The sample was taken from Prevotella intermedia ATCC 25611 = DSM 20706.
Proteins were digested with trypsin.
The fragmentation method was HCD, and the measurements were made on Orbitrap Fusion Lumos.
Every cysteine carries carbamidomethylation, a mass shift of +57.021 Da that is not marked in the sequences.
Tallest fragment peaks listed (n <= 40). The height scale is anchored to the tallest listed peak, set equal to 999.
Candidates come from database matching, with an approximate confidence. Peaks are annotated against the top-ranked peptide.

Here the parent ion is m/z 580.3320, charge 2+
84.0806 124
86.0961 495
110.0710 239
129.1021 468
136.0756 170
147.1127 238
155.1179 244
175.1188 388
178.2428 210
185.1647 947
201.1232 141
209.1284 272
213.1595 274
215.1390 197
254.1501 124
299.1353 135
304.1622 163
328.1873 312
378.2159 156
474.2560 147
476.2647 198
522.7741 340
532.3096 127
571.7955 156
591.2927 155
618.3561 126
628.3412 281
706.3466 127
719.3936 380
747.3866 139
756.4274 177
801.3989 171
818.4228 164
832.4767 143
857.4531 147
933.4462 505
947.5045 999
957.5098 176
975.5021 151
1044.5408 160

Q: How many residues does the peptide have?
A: Length: 10 residues.

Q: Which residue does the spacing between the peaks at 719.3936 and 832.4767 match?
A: Between the peaks lies a gap of 113.0831, matching leucine or isoleucine (L/I), for which the residue mass is 113.0841.

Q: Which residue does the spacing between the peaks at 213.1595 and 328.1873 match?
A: The gap is 115.0278, which matches aspartate (D), residue mass 115.0269.

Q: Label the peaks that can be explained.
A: 147.11 = y1; 719.39 = y6; 832.48 = y7; 947.50 = y8; 474.26 = y8++; 213.16 = b2; 328.19 = b3; 129.10 = y1-H2O; 185.16 = a2; 84.08 = Imm-K-NH3; 86.10 = Imm-L/I

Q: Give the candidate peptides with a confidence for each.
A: {"VIDITEDKVK": "99%"}